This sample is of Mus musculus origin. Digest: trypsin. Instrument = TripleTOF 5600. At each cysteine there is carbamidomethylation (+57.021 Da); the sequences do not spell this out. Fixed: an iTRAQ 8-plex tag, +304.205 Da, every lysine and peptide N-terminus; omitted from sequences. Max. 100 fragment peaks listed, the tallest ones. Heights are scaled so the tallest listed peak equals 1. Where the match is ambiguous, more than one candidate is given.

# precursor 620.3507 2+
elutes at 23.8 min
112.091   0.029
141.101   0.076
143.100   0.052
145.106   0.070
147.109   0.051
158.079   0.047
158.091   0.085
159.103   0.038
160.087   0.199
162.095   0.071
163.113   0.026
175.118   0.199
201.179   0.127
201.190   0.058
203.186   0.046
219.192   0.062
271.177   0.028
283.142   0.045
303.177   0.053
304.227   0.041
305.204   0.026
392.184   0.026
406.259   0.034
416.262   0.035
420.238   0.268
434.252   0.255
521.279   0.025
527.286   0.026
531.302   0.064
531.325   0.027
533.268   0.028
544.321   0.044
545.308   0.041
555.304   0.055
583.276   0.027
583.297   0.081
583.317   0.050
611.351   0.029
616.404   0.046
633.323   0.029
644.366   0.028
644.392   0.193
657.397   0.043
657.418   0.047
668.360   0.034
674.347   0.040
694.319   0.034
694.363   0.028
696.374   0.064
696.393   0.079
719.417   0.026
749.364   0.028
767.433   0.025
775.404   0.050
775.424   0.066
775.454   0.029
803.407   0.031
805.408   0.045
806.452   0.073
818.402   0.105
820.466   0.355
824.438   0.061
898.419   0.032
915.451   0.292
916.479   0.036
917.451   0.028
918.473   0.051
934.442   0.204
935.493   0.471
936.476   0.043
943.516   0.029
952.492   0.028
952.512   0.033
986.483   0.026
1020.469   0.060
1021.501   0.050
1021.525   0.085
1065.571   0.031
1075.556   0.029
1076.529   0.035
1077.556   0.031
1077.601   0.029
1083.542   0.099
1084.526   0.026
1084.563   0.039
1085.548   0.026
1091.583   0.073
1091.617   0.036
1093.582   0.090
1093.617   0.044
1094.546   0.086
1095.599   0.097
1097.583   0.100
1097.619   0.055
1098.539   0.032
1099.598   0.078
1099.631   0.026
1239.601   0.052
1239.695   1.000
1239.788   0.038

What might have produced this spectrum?
DYIQQLR 99%

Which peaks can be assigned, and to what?
175.118 y_1; 416.262 y_3; 544.321 y_4; 657.397 y_5; 820.466 y_6; 420.238 b_1; 583.297 b_2; 696.393 b_3; 824.438 b_4; 952.512 b_5; 1065.571 b_6; 158.091 y_1-NH3; 271.177 y_2-NH3; 527.286 y_4-NH3; 935.493 b_5-NH3; 555.304 a_2; 611.351 parent-H2O++; 1239.695 parent; 533.268 internal-YIQQ

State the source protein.
Large ribosomal subunit protein uL22m (Mrpl22, Q8BU88), residues 192 to 198.

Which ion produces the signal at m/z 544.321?
Peak at m/z 544.321, assigned y_4: the last 4 residues (QQLR), charge 1+.

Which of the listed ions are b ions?
b1, b2, b3, b4, b5 and b6.

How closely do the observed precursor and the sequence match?
With a calculated m/z of 620.3536, the error comes to -4.6 ppm.